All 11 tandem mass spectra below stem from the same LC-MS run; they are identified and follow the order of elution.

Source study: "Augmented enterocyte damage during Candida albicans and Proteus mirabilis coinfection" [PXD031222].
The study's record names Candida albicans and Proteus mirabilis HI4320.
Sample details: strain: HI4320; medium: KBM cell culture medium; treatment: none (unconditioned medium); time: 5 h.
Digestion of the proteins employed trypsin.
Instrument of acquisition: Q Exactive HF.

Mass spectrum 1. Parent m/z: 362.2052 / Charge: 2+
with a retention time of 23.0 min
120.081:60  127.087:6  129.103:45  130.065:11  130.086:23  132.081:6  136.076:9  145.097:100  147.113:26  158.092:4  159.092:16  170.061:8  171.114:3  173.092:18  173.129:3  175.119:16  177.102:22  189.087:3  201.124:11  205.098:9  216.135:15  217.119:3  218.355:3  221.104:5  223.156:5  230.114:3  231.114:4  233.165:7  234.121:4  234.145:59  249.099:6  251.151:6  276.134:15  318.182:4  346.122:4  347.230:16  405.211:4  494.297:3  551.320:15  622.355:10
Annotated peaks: y1 (147.113), y2 (234.145), y3 (347.230), y4 (494.297), y5 (551.320), y6 (622.355), b2 (173.092), b3 (230.114), y1-H2O (129.103), y1-NH3 (130.086), y2-H2O (216.135), y2-NH3 (217.119), a2 (145.097), internal-IS-CO (173.129), internal-GF-CO (177.102), internal-IS (201.124), internal-GF (205.098), internal-AGF (276.134), internal-GFI (318.182), internal-GFIS (405.211), imm F (120.081)
Peptide call: TAGFISK
P(correct): 0.99
Calculated mass: 722.3963 Da
Mass error: -0.6 ppm
Order not shown by the fragments: none

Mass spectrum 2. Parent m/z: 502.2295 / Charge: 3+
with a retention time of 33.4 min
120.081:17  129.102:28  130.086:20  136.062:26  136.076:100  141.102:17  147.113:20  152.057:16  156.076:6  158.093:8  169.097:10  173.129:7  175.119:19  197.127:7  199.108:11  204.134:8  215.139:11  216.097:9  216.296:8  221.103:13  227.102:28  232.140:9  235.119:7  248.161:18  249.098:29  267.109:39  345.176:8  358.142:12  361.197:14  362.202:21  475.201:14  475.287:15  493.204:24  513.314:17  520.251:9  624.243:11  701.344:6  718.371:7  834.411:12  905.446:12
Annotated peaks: y1 (147.113), y2 (248.161), y3 (362.202), y4 (475.287), y6 (718.371), b2 (267.109), b4 (493.204), b5 (624.243), y1-H2O (129.102), y1-NH3 (130.086), y3-NH3 (345.176), y6-NH3 (701.344), b2-H2O (249.098), internal-PE-CO (199.108), internal-NT (216.097), internal-PE (227.102), internal-HP (235.119), internal-PEM (358.142), imm Y (136.076)
Peptide call: EHPEMYNELNTK
P(correct): 0.99
Calculated mass: 1503.6664 Da
Mass error: +0.2 ppm
Order not shown by the fragments: E1-H2, P3-E4, N7-E8

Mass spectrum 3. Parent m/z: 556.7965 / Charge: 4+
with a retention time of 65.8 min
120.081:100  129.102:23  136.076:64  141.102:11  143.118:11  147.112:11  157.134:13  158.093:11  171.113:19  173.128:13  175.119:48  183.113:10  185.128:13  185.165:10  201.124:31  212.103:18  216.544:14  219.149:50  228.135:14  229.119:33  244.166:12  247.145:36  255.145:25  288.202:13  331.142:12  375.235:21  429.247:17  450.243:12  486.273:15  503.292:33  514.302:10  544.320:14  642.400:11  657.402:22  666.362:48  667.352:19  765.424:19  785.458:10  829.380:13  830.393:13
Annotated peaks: y1 (175.119), y2 (288.202), y3 (375.235), y4 (503.292), y5 (666.362), y6 (765.424), b2 (247.145), y1-NH3 (158.093), y4-NH3 (486.273), a2 (219.149), internal-VA-CO (143.118), internal-AL-CO (157.134), internal-VA (171.113), internal-SI-CO (173.128), internal-SI-H2O (183.113), internal-AL (185.128), internal-SI (201.124), internal-PN (212.103), imm F (120.081), imm Y (136.076)
Peptide call: FVAPNTGGSHHAALVVYQSIR
P(correct): 0.90
Calculated mass: 2223.1549 Da
Mass error: +0.9 ppm
Order not shown by the fragments: F1-V2, A3-V15

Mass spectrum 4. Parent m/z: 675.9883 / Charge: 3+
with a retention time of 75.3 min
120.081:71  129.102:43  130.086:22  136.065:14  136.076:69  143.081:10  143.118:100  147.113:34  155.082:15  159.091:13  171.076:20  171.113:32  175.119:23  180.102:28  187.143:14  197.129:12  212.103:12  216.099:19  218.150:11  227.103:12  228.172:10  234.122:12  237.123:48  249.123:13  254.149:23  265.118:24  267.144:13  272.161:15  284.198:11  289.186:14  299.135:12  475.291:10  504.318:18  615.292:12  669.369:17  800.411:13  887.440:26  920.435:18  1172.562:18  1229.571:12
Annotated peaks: y1 (147.113), y2 (218.150), y3 (289.186), y5 (475.291), y7 (669.369), y8 (800.411), y9 (887.440), y12 (1172.562), y13 (1229.571), y13²⁺ (615.292), b2 (171.113), b3 (272.161), y1-H2O (129.102), y1-NH3 (130.086), b3-H2O (254.149), a2 (143.118), internal-AA (143.081), internal-GP (155.082), internal-GPG (212.103), internal-TN (216.099), internal-TY-CO (237.123), internal-TY (265.118), imm F (120.081), imm Y (136.076)
Peptide call: GITYTNFGPGMSMGHSVAAK
P(correct): 0.99
Calculated mass: 2024.9448 Da
Mass error: -0.9 ppm
Order not shown by the fragments: G1-I2, Y4-F7, P9-M11, G14-H15, S16-V17

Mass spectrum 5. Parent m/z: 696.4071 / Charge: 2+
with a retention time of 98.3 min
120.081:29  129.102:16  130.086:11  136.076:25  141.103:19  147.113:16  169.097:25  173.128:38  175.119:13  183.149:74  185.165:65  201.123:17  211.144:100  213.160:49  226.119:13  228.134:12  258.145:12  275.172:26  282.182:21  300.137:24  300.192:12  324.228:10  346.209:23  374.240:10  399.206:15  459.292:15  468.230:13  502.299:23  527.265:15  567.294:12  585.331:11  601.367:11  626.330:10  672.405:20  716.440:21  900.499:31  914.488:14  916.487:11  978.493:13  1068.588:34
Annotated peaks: y1 (147.113), y2 (275.172), y3 (374.240), y5 (502.299), y6 (601.367), y7 (672.405), y9 (900.499), y11 (1068.588), b2 (211.144), b3 (324.228), y1-H2O (129.102), y1-NH3 (130.086), y2-NH3 (258.145), a2 (183.149), internal-PA-CO (141.103), internal-PA (169.097), internal-VQ (228.134), internal-IPA (282.182), internal-APM (300.137), internal-PMAV (399.206), internal-PAPMA (468.230), internal-PMAVGA (527.265), internal-PAPMAV (567.294)
Peptide call: LPIPAPMAVGAVQK
P(correct): 0.99
Calculated mass: 1390.8006 Da
Mass error: -0.7 ppm
Order not shown by the fragments: L1-P2, P4-A5, P6-M7, G10-A11
Probable second peptide in the scan: VLSLDM(ox)GSLLAGAK, charge 2, m/z 695.88; its peaks: b2 (213.160), b3 (300.192), y4 (346.209), y5 (459.292), y10 (978.493)

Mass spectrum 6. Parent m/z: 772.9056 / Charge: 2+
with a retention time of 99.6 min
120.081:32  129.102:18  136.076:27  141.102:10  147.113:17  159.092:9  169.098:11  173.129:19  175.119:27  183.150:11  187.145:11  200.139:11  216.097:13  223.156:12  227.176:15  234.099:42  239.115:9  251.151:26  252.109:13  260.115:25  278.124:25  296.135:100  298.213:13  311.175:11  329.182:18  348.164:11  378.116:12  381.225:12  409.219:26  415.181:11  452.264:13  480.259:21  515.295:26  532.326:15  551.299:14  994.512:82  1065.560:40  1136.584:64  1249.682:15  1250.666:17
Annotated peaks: y1 (175.119), y4 (532.326), y8 (994.512), y9 (1065.560), y10 (1136.584), y11 (1249.682), b3 (296.135), b4 (409.219), b5 (480.259), b6 (551.299), y4-NH3 (515.295), b3-H2O (278.124), a4 (381.225), a5 (452.264), internal-AP-CO (141.102), internal-AP (169.098), internal-HL-CO (223.156), internal-TH (239.115), internal-HL (251.151), imm F (120.081), imm Y (136.076)
Peptide call: GTHLAAPAMYPFLR
P(correct): 0.90
Calculated mass: 1543.7970 Da
Mass error: -0.2 ppm
Order not shown by the fragments: G1-H3, P7-Y10, P11-L13

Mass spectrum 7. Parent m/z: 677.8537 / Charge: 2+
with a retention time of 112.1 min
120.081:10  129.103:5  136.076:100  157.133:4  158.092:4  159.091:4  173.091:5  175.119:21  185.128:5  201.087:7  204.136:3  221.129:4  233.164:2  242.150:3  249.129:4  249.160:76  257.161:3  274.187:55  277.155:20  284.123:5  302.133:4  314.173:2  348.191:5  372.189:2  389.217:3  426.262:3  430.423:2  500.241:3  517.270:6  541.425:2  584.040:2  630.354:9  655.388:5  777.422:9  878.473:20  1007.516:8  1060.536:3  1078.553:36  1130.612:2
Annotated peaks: y1 (175.119), y2 (274.187), y3 (389.217), y4 (517.270), y5 (630.354), y6 (777.422), y7 (878.473), y8 (1007.516), y9 (1078.553), b2 (277.155), b3 (348.191), y1-NH3 (158.092), y2-NH3 (257.161), y3-NH3 (372.189), y4-NH3 (500.241), y9-H2O (1060.536), a2 (249.160), internal-IA-CO (157.133), internal-AE-CO (173.091), internal-IA (185.128), internal-AE (201.087), internal-LQ (242.150), internal-AET-H2O (284.123), internal-AET (302.133), internal-IAE (314.173), imm F (120.081), imm Y (136.076)
Peptide call: YIAETFLQDVR
P(correct): 0.99
Calculated mass: 1353.6929 Da
Mass error: -0.0 ppm
Order not shown by the fragments: Y1-I2

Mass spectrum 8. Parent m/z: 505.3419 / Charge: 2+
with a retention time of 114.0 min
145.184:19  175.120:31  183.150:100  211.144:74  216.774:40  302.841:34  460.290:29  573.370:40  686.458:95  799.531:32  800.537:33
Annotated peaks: y1 (175.120), y4 (460.290), y5 (573.370), y6 (686.458), y7 (799.531), b2 (211.144), a2 (183.150), y7 M+1 (800.537)
Peptide call: IPIIILTAR
P(correct): 0.99
Calculated mass: 1008.6696 Da
Mass error: -0.3 ppm
Order not shown by the fragments: I1-P2, L6-A8

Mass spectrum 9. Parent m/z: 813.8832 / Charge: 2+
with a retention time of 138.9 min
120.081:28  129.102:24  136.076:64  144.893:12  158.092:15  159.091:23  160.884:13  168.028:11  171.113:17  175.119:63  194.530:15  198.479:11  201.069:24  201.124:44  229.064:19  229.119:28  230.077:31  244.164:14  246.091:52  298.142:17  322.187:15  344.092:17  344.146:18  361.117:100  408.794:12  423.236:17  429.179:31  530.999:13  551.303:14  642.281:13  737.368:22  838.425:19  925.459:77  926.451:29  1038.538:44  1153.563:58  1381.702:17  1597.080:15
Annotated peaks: y1 (175.119), y2 (322.187), y3 (423.236), y5 (737.368), y6 (838.425), y7 (925.459), y8 (1038.538), y9 (1153.563), b2 (246.091), b3 (361.117), y1-NH3 (158.092), b2-NH3 (229.064), b3-NH3 (344.092), internal-LS (201.124), internal-DI (229.119), internal-ND (230.077), internal-DID (344.146), imm F (120.081), imm W (159.091)
Peptide call: MNDIDLSTWQTFR
P(correct): 0.99
Calculated mass: 1625.7508 Da
Mass error: +0.6 ppm
Order not shown by the fragments: M1-N2, W9-Q10

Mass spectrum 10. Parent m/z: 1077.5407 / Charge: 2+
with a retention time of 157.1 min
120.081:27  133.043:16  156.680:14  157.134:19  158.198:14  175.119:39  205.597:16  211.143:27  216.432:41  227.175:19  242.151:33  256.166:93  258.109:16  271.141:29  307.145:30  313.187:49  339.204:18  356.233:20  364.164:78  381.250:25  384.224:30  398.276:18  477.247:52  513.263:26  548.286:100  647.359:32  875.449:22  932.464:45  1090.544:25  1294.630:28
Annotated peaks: y2 (307.145), y3 (364.164), y4 (477.247), y5 (548.286), y6 (647.359), y8 (875.449), y9 (932.464), y11 (1090.544), y13 (1294.630), b3 (256.166), internal-IL (227.175), internal-LGA (242.151), internal-GAE (258.109), imm F (120.081), imm C(cam) (133.043)
Peptide call: AAILGAESFGFGTGPMVALGC(cam)K
P(correct): 0.90
Calculated mass: 2153.0649 Da
Mass error: +0.9 ppm
Order not shown by the fragments: A1-I3, L4-F9, G10-F11, G12-T13, P15-M16, C21-K22

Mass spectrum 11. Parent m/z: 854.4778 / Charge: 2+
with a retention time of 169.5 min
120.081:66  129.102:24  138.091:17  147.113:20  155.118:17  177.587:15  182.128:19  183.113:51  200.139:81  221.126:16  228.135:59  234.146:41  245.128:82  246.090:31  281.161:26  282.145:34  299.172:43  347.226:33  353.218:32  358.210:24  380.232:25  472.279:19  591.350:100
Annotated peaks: y1 (147.113), y2 (234.146), y3 (347.226), y5 (591.350), b2 (228.135), b3 (299.172), y1-H2O (129.102), b3-H2O (281.161), b3-NH3 (282.145), b4-H2O (380.232), a2 (200.139), internal-PF (245.128), internal-MN (246.090), internal-LPF (358.210), imm F (120.081)
Peptide call: QVAVMNFITLPFISK
P(correct): 0.90
Calculated mass: 1706.9429 Da
Mass error: -1.1 ppm
Order not shown by the fragments: Q1-V2, V4-L10, P11-F12